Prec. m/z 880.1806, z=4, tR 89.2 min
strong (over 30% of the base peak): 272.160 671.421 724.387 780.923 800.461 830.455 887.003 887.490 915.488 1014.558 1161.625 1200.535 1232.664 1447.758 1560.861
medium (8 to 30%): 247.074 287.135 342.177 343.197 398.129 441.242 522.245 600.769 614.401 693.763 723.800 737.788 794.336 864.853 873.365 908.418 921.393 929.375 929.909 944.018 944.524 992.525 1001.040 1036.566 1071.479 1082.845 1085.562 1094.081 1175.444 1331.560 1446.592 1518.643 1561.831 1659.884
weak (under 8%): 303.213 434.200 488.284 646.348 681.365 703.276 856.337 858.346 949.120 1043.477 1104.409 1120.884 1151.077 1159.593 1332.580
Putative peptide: SAIANAEHNYEMDANNLVISQAFVDEGPTLKR
Est. probability: 99%
Alternative assignments: none in contention
Formula: C151H237N43O52S
Precursor mass error: -0.3 ppm
Explained intensity: 84%
Bonds covered: 21 of 31
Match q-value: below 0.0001
Taxon: Bacillus subtilis
Observed mass: 3516.693 Da
Order taken from the database: S1-I3, N5-N9, S20-Q21, P28-L30, K31-R32
Explained peaks:
247.074 internal-MD
272.160 b3
287.135 internal-SQA
303.213 y2
342.177 internal-NNL
343.197 b4
434.200 internal-SQAF
600.769 b11^2
614.401 y5
671.421 y6
723.800 b13^2
724.387 y13^2
780.923 y14^2
800.461 y7
830.455 y15^2
864.853 b16-NH3^2
873.365 b16^2
887.003 y16^2
908.418 b9
915.488 y8
921.393 b17-NH3^2
929.909 b17^2
944.018 y17^2
944.524 y17^2 13C
992.525 y18-NH3^2
1001.040 y18^2
1014.558 y9
1036.566 y19^2
1071.479 b10
1082.845 y29^3
1085.562 y20-NH3^2
1094.081 y20^2
1151.077 y21-NH3^2
1159.593 y21^2
1161.625 y10
1200.535 b11
1232.664 y11
1331.560 b12
1446.592 b13
1447.758 y13
1560.861 y14
1659.884 y15

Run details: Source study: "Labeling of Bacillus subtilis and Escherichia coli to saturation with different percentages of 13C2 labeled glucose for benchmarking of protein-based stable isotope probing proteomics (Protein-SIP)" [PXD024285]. Species in the dataset: Escherichia coli and Bacillus subtilis subsp. subtilis 6051-HGW. Conditions of this sample: strain: ATCC 6051; material: cells; medium: Bacillus minimal medium with glucose; treatment: glucose-2-13C labeling; dose: 0% 13C2 glucose (natural abundance). Protease for the digest: trypsin. MS/MS on Q Exactive Plus, fragmentation by HCD.